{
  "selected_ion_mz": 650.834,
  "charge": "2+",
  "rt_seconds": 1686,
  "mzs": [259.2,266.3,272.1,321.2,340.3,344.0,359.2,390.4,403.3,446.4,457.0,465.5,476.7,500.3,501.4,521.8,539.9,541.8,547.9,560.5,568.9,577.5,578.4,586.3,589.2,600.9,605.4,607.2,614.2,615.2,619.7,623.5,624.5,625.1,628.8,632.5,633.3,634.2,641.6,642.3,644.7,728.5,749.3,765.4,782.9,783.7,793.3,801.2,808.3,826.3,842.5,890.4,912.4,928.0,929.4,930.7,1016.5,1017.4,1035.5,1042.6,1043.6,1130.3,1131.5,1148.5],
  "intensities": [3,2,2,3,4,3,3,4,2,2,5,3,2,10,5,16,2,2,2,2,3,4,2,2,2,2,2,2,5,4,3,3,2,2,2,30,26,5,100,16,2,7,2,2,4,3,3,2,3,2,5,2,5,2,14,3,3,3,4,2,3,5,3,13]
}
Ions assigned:
- y2+, 266.3
- y3+, 403.3
- y4+, 500.3
- y6+, 728.5
- y7+, 842.5
- y8+, 929.4
- y9++, 521.8
- b2+, 259.2
- b9+, 1035.5
- b10+, 1148.5
- b9-H2O+, 1017.4
- prec-H2O++, 641.6
Candidate: EEISNNNPHLK[Label:13C(6)]
Confidence: 99%
Other candidates: nothing close
PTMs: a heavy SILAC label on K11
Share of listed intensity explained: 46%
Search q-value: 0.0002
Organism: Mus musculus
Observed mass: 1299.653 Da

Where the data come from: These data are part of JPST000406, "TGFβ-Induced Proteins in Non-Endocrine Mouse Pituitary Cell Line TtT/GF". The sample analysed here came from Mus musculus. Recorded for this sample: strain: TtT/GF; material: cultured cells; silac mix: vehicle (light) and TGFβ (heavy); fraction: fraction 8. Digestion: trypsin. What were the spectra measured on? LTQ Orbitrap. Fragments were measured at unit resolution, so match them within 0.5 m/z.